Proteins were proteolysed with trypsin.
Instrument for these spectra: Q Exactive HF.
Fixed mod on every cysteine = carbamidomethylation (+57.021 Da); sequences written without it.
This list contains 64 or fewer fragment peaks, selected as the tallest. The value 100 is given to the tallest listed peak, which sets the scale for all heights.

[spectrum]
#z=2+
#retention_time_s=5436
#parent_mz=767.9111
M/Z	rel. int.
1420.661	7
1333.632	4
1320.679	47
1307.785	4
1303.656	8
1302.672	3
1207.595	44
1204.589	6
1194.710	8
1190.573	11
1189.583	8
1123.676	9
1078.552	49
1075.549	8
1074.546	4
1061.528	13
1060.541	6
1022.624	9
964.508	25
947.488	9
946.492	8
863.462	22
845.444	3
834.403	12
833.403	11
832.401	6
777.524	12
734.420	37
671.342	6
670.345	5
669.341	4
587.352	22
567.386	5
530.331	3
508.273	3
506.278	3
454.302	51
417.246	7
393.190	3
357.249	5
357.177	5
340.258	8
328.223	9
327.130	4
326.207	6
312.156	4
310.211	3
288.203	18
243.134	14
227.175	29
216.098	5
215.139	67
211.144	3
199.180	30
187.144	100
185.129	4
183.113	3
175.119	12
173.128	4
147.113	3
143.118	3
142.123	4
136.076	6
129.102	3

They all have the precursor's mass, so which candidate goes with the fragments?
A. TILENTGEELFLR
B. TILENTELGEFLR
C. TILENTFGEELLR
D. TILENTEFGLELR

The answer is D, TILENTEFGLELR. b and y ions matched: 9 for A, 10 for B, 10 for C and 13 for D.

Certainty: very strong
Assignments: y(1) at 175.119; y(2) at 288.203; y(3) at 417.246; y(4) at 530.331; y(5) at 587.352; y(6) at 734.420; y(7) at 863.462; y(8) at 964.508; y(9) at 1078.552; y(10) at 1207.595; y(11) at 1320.679; b(2) at 215.139; b(3) at 328.223; y(7)-H2O at 845.444; y(8)-H2O at 946.492; y(8)-NH3 at 947.488; y(9)-H2O at 1060.541; y(9)-NH3 at 1061.528; y(10)-H2O at 1189.583; y(10)-NH3 at 1190.573; y(11)-H2O at 1302.672; y(11)-NH3 at 1303.656; b(3)-H2O at 310.211; a(2) at 187.144; internal IL-CO at 199.180; internal NT at 216.098; internal IL at 227.175; internal LE at 243.134; internal LEN at 357.177
Probably mixed in: ISEEQLYYLMSR [z=2] - y(3) at 393.190; y(4) at 506.278; y(5) at 669.341; y(6) at 832.401